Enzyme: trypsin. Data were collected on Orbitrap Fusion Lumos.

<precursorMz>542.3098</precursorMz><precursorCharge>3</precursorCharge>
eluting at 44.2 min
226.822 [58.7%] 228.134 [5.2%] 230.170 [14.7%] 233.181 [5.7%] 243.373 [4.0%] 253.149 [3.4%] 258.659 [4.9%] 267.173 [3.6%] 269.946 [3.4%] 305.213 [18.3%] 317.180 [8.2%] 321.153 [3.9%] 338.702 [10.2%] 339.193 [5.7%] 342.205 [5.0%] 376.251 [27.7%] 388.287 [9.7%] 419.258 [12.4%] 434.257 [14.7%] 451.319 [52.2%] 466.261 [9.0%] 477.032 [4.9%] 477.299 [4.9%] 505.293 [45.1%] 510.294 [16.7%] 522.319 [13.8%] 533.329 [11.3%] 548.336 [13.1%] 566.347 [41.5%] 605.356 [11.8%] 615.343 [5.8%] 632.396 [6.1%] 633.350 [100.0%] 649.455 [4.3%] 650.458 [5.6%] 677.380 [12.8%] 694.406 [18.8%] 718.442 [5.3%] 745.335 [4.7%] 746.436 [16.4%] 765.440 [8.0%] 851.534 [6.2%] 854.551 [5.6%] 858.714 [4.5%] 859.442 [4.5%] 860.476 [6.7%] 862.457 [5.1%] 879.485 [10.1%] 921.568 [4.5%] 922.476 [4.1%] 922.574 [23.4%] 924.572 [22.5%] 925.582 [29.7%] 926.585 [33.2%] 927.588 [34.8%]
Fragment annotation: y1 (451.319) | y2 (566.347) | y3 (694.406) | y4 (765.440) | y5 (879.485) | b1 (376.251) | b2 (505.293) | b3 (633.350) | b4 (746.436) | b5 (860.476) | y2-18 (548.336) | y3-17 (677.380) | y3-18^2+ (338.702) | y3-17^2+ (339.193) | y5-17 (862.457) | b3-18 (615.343) | a2 (477.299) | a3 (605.356) | a4 (718.442) | int IN (228.134) | whole tag (305.213)
Proposed peptide: (+304.21)-AEQINAQS(+27.99)K(+304.21)
Posterior probability: 90%
Lower-ranked matches: n/a
Mods: a TMTpro tag on the N-terminus, formylation on S8 and a TMTpro tag on K9; Elemental formula: C57[13C]14H119N15[15N]4O23; Calculated monoisotopic mass: 1623.9077 Da; Error: -0.1 ppm; Intensity explained: 51%; From protein: Uncharacterized protein (Bd2030, Q6MLI0); Position in protein: 86-94; Residues the ladder does not order: none